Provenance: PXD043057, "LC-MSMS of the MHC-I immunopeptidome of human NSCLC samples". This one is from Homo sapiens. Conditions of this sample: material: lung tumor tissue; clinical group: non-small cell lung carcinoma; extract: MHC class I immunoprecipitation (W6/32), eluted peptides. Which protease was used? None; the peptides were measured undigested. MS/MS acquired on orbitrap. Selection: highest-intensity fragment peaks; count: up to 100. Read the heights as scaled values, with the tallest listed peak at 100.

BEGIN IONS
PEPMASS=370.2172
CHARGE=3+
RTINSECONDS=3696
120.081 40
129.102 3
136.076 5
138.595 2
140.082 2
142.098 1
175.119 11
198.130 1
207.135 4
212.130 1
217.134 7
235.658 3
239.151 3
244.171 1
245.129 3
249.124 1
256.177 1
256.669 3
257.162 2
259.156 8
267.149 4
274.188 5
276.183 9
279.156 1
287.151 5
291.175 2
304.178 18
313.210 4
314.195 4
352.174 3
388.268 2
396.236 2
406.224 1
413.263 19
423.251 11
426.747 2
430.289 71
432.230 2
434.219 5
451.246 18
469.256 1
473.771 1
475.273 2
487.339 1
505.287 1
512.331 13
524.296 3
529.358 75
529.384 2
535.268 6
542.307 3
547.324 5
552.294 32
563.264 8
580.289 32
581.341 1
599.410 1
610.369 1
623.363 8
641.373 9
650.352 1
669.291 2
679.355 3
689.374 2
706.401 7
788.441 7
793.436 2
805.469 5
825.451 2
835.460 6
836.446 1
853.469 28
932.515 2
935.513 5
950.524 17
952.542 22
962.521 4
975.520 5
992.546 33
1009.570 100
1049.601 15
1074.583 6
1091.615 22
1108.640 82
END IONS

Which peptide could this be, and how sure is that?
RFFEVRRV [99%]

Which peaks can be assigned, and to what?
* 1108.640 = parent
* 529.358 = y4
* 430.289 = y3
* 120.081 = imm F
* 580.289 = b4
* 552.294 = a4
* 952.542 = y7
* 413.263 = y3-17
* 451.246 = b3
* 304.178 = b2
* 512.331 = y4-17
* 423.251 = a3
* 641.373 = y5-17
* 276.183 = a2
* 563.264 = b4-17
* 788.441 = y6-17
* 835.460 = b6
* 274.188 = y2
* 434.219 = b3-17
* 287.151 = b2-17
* 805.469 = y6
* 935.513 = y7-17
* 313.210 = RR internal
* 207.135 = y3-17^2+
* 256.669 = y4-17^2+
* 679.355 = b5
* 257.162 = y2-17
* 256.177 = y2-18

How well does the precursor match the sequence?
Calculated m/z: 370.2173; error: -0.3 ppm.

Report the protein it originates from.
Transmembrane emp24 domain-containing protein 2 (TMED2, Q15363), residues 193 to 200.

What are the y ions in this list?
y2, y3, y4, y6 and y7.